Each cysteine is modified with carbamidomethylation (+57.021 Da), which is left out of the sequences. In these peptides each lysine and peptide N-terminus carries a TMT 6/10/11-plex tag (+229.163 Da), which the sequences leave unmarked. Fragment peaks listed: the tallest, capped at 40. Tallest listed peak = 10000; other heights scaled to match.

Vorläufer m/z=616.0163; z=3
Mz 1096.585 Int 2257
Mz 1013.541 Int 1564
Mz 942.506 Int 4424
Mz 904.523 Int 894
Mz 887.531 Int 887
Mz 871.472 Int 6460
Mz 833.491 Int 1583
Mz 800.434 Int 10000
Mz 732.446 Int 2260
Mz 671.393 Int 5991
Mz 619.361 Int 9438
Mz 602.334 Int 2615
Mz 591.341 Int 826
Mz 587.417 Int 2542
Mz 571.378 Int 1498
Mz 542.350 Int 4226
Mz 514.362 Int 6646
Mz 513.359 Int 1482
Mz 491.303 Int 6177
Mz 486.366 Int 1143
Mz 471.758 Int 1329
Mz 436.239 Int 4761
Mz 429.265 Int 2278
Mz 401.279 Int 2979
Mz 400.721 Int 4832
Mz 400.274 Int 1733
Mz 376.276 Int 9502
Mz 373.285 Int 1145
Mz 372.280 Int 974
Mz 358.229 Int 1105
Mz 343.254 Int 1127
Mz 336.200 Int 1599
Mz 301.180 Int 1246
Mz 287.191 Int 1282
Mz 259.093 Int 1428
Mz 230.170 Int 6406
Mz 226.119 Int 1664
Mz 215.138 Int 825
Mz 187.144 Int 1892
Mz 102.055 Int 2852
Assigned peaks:
m/z 376.276: y1 +K
m/z 491.303: y2 +D
m/z 619.361: y3 +Q
m/z 732.446: y4 +I
m/z 833.491: y5 +T
m/z 904.523: y6 +A
m/z 358.229: b1 +Q
m/z 429.265: b2 +A
m/z 542.350: b3 +L
m/z 671.393: b4 +E
m/z 800.434: b5 +E
m/z 871.472: b6 +A
m/z 942.506: b7 +A
m/z 1013.541: b8 +A
m/z 602.334: y3-NH3
m/z 301.180: y3-H2O++
m/z 1096.585: b9-H2O
m/z 187.144: int. TI-CO
m/z 215.138: int. TI
m/z 259.093: int. EE
m/z 102.055: imm. E
m/z 230.170: tag ion
Leading candidate: QALEEAAATIQDK, probability 0.99
Modifications: only the fixed ones | Elemental formula: C74[13C]8H138N18[15N]2O27 | Theoretical neutral mass: 1845.0249 Da | Bond coverage: 12 of 12 | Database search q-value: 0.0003 | Taxon: Gallus gallus | Order not fixed by the main ion series: none

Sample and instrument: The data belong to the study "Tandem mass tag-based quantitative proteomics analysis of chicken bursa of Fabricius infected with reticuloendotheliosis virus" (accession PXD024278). Source organism: Gallus gallus. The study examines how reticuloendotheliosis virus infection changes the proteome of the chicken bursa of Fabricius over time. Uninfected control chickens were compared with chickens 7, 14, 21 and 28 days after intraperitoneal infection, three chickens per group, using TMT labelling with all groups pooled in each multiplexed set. Experimental condition: strain: specific-pathogen-free chicken; material: bursa of Fabricius; fraction: 8. The peptides result from digestion with trypsin. Mass spectrometer: Q Exactive Plus. Fragmentation method: HCD.